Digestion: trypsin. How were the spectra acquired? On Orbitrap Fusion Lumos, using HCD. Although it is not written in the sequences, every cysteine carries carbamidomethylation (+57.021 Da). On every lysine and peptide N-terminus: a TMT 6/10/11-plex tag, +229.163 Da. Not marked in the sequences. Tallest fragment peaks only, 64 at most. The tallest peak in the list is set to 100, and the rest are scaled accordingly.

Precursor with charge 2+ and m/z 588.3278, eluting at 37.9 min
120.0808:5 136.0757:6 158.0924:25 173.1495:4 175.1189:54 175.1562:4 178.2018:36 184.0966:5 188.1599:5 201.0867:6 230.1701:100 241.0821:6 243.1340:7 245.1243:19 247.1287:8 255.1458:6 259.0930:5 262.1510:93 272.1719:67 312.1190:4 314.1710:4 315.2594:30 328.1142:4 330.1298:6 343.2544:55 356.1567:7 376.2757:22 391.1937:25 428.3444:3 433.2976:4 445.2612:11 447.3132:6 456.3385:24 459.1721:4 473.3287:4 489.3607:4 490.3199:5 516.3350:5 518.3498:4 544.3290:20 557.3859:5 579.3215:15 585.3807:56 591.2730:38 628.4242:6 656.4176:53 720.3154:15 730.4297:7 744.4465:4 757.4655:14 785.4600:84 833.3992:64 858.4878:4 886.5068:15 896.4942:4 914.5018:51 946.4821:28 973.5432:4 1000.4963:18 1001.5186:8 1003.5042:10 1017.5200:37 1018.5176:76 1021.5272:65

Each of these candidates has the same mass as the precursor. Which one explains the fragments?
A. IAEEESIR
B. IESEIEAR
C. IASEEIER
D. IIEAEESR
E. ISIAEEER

IIEAEESR, labeled D. Matches among the b and y ions: 4 for A, 4 for B, 4 for C, 12 for D and 4 for E.

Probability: 99%
Peaks accounted for: 158.0924 y1-NH3, 175.1189 y1, 201.0867 int(EA), 230.1701 whole tag, 241.0821 int(EE-H2O), 243.1340 int(IE), 245.1243 y2-NH3, 259.0930 int(EE), 262.1510 y2, 312.1190 int(EAE-H2O), 314.1710 int(IEA), 315.2594 a1, 330.1298 int(EAE), 343.2544 b1, 391.1937 y3, 428.3444 a2, 456.3385 b2, 459.1721 int(EAEE), 557.3859 a3, 579.3215 prec-H2O 2+, 585.3807 b3, 591.2730 y5, 628.4242 a4, 656.4176 b4, 720.3154 y6, 757.4655 a5, 785.4600 b5, 833.3992 y7, 886.5068 a6, 896.4942 b6-H2O, 914.5018 b6